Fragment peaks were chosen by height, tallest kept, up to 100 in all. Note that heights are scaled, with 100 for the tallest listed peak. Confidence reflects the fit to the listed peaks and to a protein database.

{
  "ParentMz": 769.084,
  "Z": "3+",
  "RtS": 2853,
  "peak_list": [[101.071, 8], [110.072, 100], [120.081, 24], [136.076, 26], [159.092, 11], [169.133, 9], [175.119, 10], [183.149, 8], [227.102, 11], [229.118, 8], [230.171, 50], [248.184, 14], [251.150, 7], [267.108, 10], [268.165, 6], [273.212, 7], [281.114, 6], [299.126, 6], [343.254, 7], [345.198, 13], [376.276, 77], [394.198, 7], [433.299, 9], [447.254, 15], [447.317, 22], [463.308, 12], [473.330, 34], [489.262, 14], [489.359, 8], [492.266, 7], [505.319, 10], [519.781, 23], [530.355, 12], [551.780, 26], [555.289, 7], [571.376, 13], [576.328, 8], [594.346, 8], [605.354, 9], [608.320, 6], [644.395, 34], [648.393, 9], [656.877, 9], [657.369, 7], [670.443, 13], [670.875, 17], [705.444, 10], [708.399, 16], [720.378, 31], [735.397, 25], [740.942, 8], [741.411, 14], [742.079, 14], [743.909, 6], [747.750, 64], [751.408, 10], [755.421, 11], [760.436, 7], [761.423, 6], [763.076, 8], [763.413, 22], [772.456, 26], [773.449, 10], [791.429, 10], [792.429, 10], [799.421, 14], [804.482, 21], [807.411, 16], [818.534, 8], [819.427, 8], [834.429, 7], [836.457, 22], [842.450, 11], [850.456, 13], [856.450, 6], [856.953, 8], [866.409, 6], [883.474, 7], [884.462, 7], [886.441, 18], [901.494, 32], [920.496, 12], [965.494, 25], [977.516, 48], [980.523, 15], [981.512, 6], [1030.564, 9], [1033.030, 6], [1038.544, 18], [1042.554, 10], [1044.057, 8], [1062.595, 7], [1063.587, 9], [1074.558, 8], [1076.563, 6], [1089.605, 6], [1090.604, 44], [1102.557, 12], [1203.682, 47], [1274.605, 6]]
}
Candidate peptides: {"(tmt)-DFIDSLGLLHEQNM(ox)AK(tmt)": 0.99}
Mods: a TMT 6/10/11-plex tag on the N-terminus, oxidation on M14 and a TMT 6/10/11-plex tag on K16; Elemental formula: C96[13C]8H167N23[15N]2O31S; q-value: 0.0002; Precursor neutral mass: 2304.230 Da
Ions assigned:
ion	m/z
immonium H	110.072
y1	376.276
prec-CH4SO^3	747.750
whole tag	230.171
b7	977.516
b9	1203.682
b8	1090.604
y4-CH4SO	644.395
y6-CH4SO	901.494
b4	720.378
y7^2	551.780
y5-CH4SO	772.456
y6	965.494
b11^2	735.397
immonium F	120.081
y7-CH4SO^2	519.781
y5	836.457
prec-NH3^3	763.413
y2	447.317
b10^2	670.875
y4	708.399
b5	807.411
y11-NH3^2	741.411
b12^2	799.421
b1	345.198
y3-CH4SO	530.355
y7	1102.557
b6	920.496
int(HE)	267.108
b3	605.354
y5-NH3	819.427
int(ID)	229.118
y3	594.346
b13^2 isotope	856.953
immonium Q	101.071
prec-H2O^3	763.076
b2	492.266
int(LH)	251.150
b13^2	856.450
y8^2	608.320

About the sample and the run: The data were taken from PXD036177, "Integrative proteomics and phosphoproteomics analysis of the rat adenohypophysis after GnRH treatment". Sample origin: Rattus norvegicus. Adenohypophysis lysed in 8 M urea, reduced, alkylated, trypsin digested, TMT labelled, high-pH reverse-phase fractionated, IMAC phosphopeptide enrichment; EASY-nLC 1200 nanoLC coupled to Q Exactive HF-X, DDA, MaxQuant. Sample conditions: material: adenohypophysis; multiplexed conditions: negative control and GnRH (gonadorelin) treated. Protein cleavage by trypsin. Frag. method: HCD.